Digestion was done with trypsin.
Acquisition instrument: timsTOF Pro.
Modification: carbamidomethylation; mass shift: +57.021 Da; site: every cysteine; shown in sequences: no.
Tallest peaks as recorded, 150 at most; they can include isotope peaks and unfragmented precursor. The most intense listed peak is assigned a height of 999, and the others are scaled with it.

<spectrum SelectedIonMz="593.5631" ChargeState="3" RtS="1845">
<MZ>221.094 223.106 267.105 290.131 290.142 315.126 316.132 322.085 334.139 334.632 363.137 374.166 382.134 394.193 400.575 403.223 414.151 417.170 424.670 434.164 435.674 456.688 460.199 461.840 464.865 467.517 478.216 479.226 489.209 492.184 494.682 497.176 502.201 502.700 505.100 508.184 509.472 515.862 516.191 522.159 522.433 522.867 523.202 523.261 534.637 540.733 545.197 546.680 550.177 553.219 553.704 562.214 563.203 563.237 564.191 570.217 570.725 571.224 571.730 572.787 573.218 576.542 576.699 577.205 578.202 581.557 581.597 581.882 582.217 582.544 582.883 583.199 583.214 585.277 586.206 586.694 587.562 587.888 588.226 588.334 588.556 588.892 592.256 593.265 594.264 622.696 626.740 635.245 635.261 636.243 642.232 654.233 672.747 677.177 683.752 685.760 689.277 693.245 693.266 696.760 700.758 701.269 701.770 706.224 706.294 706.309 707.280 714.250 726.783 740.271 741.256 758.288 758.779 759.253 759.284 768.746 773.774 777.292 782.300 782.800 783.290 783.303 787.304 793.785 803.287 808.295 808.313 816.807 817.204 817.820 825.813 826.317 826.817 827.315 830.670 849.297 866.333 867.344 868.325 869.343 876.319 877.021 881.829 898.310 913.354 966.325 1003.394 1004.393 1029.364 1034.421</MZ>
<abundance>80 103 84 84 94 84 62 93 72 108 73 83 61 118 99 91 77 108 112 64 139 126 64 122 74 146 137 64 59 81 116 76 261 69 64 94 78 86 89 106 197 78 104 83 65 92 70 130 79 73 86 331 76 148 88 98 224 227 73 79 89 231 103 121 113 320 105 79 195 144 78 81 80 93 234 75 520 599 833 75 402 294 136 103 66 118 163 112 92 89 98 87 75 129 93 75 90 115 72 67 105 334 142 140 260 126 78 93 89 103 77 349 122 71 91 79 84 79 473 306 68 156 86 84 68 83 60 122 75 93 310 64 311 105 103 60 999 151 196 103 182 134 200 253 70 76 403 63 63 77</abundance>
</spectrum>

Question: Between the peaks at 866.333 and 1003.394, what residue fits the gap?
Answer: The residue matching the gap of 137.061 is histidine (H), residue mass 137.059.

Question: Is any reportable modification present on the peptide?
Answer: Modifications to report: none.

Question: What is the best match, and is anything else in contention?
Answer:
* QSYMEHHCNNSTDR, confident, 99%

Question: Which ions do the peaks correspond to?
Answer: y7 = 866.33, p-NH3 3+ M+1 = 588.23, p-NH3 3+ = 587.89, p-H2O 3+ = 587.56, y12 2+ = 782.30, y8 = 1003.39, p-NH3 3+ M+2 = 588.56, b6-H2O = 758.29, y9-NH3 2+ = 562.21, y13 2+ = 825.81, y12 2+ M+1 = 782.80, p-NH3 3+ M+3 = 588.89, y8 2+ = 502.20, y9 2+ M+1 = 571.22, y9 2+ = 570.73, y10-NH3 2+ = 626.74, y12 2+ M+2 = 783.30, y7 M+1 = 867.34, y11 3+ = 467.52, y4 = 478.22, y6 = 706.31, y13-H2O 2+ = 816.81, y7-H2O 2+ = 424.67, internal-NNST = 417.17, y11 2+ = 700.76, b10-H2O 2+ = 642.23, y2 = 290.14, y10 2+ = 635.26, y6-NH3 = 689.28, internal-EHHC = 564.19, b13-H2O 2+ = 793.79, y12-NH3 2+ = 773.77, y3-NH3 = 374.17, b4-H2O = 492.18, b11-H2O 2+ = 685.76, y9 2+ M+2 = 571.73, b7 = 913.35, y8 2+ M+1 = 502.70, y13 2+ M+1 = 826.32, y8 M+1 = 1004.39, y7-NH3 = 849.30